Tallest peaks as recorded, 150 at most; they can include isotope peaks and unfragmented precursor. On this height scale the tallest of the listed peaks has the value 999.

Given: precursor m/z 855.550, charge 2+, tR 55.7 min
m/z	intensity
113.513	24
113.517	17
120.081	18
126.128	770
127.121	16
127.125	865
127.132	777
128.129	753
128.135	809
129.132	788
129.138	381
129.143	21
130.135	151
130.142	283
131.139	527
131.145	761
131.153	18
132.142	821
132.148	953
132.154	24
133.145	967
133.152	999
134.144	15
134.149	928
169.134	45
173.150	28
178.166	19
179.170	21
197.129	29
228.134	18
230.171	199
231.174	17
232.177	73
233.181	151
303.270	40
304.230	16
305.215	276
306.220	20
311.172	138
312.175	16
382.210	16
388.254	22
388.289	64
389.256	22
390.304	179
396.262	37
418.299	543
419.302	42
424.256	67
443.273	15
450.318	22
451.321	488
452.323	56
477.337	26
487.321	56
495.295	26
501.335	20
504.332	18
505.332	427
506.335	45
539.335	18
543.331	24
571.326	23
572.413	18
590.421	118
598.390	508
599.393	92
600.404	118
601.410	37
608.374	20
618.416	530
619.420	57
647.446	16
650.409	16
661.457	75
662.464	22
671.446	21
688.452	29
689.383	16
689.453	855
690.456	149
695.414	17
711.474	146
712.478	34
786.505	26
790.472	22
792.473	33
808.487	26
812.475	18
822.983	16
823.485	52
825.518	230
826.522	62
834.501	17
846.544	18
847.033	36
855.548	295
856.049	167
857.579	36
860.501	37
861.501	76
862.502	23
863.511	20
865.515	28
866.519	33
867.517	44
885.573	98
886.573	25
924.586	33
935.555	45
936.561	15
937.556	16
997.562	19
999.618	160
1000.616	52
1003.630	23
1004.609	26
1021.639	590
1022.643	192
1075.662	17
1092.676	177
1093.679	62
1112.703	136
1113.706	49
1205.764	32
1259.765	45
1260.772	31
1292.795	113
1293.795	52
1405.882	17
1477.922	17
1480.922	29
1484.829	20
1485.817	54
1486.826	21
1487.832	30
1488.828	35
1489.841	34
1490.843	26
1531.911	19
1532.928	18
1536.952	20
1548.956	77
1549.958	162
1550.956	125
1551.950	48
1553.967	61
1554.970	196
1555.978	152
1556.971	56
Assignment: (tmtpro)-LSLAPVNIFK(tmtpro)
Certainty: very strong
Mods: a TMTpro tag on the N-terminus and a TMTpro tag on K10; Calculated mass: 1709.0737 Da; Intensity explained: 87%; Bond coverage: 9 of 9; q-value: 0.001; Source protein: T-complex protein 1 subunit beta (CCT2, P78371); Organism: Homo sapiens; Observed mass: 1709.085 Da; Specificity: one end was not made by the enzyme; Order not fixed by the main ion series: none
Interpreted peaks: Imm-F at 120.081, tag reporter at 126.128, tag reporter at 127.121, tag reporter at 127.125, tag reporter at 127.132, tag reporter at 128.129, tag reporter at 128.135, tag reporter at 129.132, tag reporter at 129.138, tag reporter at 129.143, tag reporter at 130.135, tag reporter at 130.142, tag reporter at 131.139, tag reporter at 131.145, tag reporter at 132.142, tag reporter at 132.148, tag reporter at 132.154, tag reporter at 133.145, tag reporter at 133.152, tag reporter at 134.144, tag reporter at 134.149, int(PV-CO) at 169.134, int(PV) at 197.129, int(NI) at 228.134, cleaved tag at 305.215, cleaved tag isotope at 306.220, int(PVN) at 311.172, int(PVN) isotope at 312.175, int(APVN) at 382.210, a1 at 390.304, b1 at 418.299, b1 isotope at 419.302, int(PVNI) at 424.256, y1 at 451.321, y1 isotope at 452.323, a2 at 477.337, b2-H2O at 487.321, b2 at 505.332, b2 isotope at 506.335, int(PVNIF) at 571.326, a3 at 590.421, y2 at 598.390, y2 isotope at 599.393, b3-H2O at 600.404, b3-H2O isotope at 601.410, b3 at 618.416, b3 isotope at 619.420, a4 at 661.457, a4 isotope at 662.464, b4-H2O at 671.446, b4 at 689.453, b4 isotope at 690.456, y3 at 711.474, y3 isotope at 712.478, b5 at 786.505, y4-NH3 at 808.487, y4 at 825.518, y4 isotope at 826.522, precursor-H2O++ at 846.544, precursor-NH3++ at 847.033, precursor++ at 855.548, precursor++ isotope at 856.049, a6 at 857.579, b6 at 885.573, b6 isotope at 886.573, y5 at 924.586, b7 at 999.618, b7 isotope at 1000.616, y6-NH3 at 1004.609, y6 at 1021.639, y6 isotope at 1022.643, y7 at 1092.676, y7 isotope at 1093.679, b8 at 1112.703, b8 isotope at 1113.706, y8 at 1205.764, b9 at 1259.765, b9 isotope at 1260.772, y9 at 1292.795, y9 isotope at 1293.795

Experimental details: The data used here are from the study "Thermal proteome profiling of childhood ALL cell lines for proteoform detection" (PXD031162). Sample from Homo sapiens. Sample conditions: material: cells; health: childhood B cell precursor acute lymphoblastic leukemia; extract: soluble protein after heat treatment; fraction: 56. The enzyme used for digestion was trypsin. Mass spectrometer Q Exactive HF, fragmentation HCD.